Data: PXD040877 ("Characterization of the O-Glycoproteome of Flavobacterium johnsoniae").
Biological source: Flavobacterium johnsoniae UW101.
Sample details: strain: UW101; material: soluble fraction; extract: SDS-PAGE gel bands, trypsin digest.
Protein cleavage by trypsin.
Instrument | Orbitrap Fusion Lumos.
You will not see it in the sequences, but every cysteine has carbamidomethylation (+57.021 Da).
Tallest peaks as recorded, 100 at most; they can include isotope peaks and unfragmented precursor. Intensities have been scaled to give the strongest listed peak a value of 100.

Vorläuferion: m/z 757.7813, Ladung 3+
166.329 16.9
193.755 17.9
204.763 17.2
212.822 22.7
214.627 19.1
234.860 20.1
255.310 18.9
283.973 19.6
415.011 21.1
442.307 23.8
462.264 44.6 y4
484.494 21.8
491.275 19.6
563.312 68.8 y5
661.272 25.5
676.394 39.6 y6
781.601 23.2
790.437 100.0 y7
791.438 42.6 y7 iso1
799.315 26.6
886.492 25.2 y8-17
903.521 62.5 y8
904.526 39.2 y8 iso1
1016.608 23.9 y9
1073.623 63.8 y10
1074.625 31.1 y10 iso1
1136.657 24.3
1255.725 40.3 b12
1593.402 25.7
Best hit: TKPFLLNALSLGIINLTSLSR (confidence 0.90)
Elemental formula: C104H179N27O29
Calculated monoisotopic mass: 2270.3362 Da
Share of listed intensity explained: 62%
Backbone bonds with an ion: 7 of 20
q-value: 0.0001
Organism: Flavobacterium johnsoniae
Precursor neutral mass: 2270.322 Da